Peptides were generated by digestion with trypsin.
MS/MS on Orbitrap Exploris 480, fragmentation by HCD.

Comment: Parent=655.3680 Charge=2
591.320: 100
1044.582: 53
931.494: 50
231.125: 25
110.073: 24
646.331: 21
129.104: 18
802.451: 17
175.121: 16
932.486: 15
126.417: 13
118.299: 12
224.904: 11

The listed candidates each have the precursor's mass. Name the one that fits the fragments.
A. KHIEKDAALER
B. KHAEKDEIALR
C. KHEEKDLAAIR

A
b and y ions matched in the spectrum: 5 for A, 3 for B and 3 for C.

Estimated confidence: almost certain, 99%
Matched peaks: 110.073 immonium H; 175.121 y1; 591.320 y10(2+); 802.451 y7; 931.494 y8; 1044.582 y9